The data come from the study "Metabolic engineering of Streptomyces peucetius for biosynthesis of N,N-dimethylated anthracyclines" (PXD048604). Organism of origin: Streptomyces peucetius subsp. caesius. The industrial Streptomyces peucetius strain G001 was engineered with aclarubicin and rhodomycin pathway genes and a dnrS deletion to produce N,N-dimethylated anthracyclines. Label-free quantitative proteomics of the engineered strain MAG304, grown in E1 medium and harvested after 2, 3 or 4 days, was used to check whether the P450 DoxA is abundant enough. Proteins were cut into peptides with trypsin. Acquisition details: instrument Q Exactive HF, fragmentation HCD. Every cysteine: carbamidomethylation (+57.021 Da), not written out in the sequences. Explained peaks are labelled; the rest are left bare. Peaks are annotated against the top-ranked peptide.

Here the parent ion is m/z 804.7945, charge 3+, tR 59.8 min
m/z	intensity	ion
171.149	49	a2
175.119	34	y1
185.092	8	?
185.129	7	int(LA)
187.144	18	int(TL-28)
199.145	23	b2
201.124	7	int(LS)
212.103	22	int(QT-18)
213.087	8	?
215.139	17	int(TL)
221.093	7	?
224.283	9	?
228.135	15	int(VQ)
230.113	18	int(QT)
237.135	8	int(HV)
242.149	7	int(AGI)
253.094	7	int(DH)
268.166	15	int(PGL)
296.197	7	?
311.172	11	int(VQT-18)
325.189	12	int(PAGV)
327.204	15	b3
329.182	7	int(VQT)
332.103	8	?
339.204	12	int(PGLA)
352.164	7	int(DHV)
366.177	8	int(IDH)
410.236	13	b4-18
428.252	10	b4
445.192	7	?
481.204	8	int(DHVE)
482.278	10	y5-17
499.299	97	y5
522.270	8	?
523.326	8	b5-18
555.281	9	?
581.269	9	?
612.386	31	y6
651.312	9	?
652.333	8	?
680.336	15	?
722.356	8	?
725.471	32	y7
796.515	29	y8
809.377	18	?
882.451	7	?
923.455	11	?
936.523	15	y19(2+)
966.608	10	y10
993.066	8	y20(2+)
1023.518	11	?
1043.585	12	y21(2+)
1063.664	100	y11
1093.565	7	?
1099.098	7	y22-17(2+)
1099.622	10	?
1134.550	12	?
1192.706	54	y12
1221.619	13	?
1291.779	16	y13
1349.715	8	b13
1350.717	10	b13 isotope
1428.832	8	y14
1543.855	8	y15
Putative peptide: VVQTLSAGIDHVEPGLALLPAGVR
Match confidence: 99%
Elemental formula: C108H182N30O32 | Intensity explained: 80% | Bonds covered: 15 of 23 | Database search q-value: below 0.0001 | Order taken from the database: S6-I9, G15-L16, P20-V23